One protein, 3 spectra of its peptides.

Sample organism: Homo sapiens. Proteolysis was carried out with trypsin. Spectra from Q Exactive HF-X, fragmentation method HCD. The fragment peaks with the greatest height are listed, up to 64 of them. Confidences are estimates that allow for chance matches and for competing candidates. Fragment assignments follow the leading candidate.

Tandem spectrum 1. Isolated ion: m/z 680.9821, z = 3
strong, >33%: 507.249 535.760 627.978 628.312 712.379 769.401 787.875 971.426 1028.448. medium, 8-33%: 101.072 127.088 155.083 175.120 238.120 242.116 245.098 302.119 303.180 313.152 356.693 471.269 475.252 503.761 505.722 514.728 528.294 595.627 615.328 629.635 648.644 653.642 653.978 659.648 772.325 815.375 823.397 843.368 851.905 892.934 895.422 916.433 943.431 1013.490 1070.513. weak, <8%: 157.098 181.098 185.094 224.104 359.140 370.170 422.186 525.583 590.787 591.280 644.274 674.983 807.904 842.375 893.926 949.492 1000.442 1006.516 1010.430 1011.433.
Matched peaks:
y1 +R 175.12
y3 +GA 303.18
y5 +PA 471.27
y6 +G 528.29
y7 +S 615.33
y8 +P 712.38
y8 2+ 356.69
y9 +G 769.40
y10 +M[Oxidation] 916.43
y11 +P 1013.49
y11 2+ 507.25
y12 +G 1070.51
y12 2+ 535.76
b6 644.27
b8 +AG 772.33
b9 +A 843.37
b9 2+ 422.19
b10 +Q 971.43
b11 +G 1028.45
b11 2+ 514.73
y11-CH4SO 949.49
y11-CH4SO 2+ 475.25
y12-CH4SO 1006.52
y12-CH4SO 2+ 503.76
y13-H2O 2+ 590.79
y13-NH3 2+ 591.28
b11-H2O 1010.43
b11-H2O 2+ 505.72
a9 815.38
a10 943.43
p-CH4SO 3+ 659.65
p-H2O 3+ 674.98
internal-GP-CO 127.09
internal-GP 155.08
internal-PS-CO 157.10
internal-PS 185.09
internal-GPS-H2O 224.10
internal-GPS 242.12
internal-PM[Oxidation] 245.10
internal-GPM[Oxidation] 302.12
internal-SGPA 313.15
internal-GPM[Oxidation]G 359.14
immonium Q 101.07
b11-H2O isotope 1011.43
Best match: Q[Deamidated]GDRGEAGAQGPM[Oxidation]GPSGPAGAR
Confidence in the match: high
Other candidates: Q[Deamidated]GDRGEAGAQGP[Oxidation]MGPSGPAGAR (very low)
Too few site-determining ions to place the modification firmly.

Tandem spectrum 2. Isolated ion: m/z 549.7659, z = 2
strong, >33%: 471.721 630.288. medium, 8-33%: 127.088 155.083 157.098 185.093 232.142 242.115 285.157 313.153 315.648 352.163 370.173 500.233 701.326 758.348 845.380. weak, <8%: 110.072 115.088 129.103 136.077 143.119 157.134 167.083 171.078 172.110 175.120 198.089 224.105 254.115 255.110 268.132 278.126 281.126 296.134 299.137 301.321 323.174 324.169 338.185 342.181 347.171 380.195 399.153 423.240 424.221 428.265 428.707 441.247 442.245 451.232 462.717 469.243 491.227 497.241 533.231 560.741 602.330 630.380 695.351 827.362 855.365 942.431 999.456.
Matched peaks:
y1 +R 175.12
y2 +G 232.14
y3 +D 347.17
y5 +GE 533.23
y6 +P 630.29
y6 2+ 315.65
y7 +A 701.33
y8 +G 758.35
y9 +S 845.38
y10 +P 942.43
y10 2+ 471.72
y11 +G 999.46
y11 2+ 500.23
b2 +VG 157.10
b6 469.24
y9-H2O 827.36
y10-H2O 2+ 462.72
y11-H2O 2+ 491.23
b4-H2O 323.17
b5-H2O 380.20
b6-H2O 451.23
a2 129.10
a6 441.25
internal-GP-CO 127.09
internal-GP 155.08
internal-PS-H2O 167.08
internal-PS 185.09
internal-GPS-H2O 224.11
internal-GPS 242.12
internal-GPSG 299.14
internal-PSGA 313.15
internal-PGED 399.15
Best match: VGPSGAPGEDGR
Confidence in the match: very high

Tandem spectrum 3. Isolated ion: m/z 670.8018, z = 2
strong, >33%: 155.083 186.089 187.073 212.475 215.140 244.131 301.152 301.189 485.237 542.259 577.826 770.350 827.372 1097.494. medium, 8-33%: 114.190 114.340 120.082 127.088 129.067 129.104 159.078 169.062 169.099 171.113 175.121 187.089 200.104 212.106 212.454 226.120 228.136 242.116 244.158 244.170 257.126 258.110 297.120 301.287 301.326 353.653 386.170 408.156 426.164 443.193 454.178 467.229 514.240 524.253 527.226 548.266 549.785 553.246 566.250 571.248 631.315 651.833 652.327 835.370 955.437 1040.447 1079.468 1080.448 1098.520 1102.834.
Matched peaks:
y3 +PAG 244.13
y4 +G 301.15
y6 +PS 485.24
y7 +G 542.26
y9 +PM 770.35
y10 +G 827.37
y11 +Q 955.44
b2 +GE 187.07
b3 +A 258.11
b5 +GA 386.17
b7 +QG 571.25
b12 1040.45
y2-H2O 129.07
y3-H2O 226.12
y6-H2O 467.23
y7-H2O 524.25
b2-H2O 169.06
b4-H2O 297.12
b7-H2O 553.25
b13-H2O 1079.47
b13-NH3 1080.45
a2 159.08
internal-AGA 200.10
internal-GPS 242.12
internal-GAQ 257.13
Best match: GEAGAQGPMGPSGPAG
Confidence in the match: very high

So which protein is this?
Collagen alpha-1(II) chain (COL2A1, P02458).

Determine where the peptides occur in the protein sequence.
VGPSGAPGEDGR (575-586), QGDRGEAGAQGPMGPSGPAGAR (1085-1106), GEAGAQGPMGPSGPAG (1089-1104).

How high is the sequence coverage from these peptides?
That is 34 of 1487 residues, so 2%.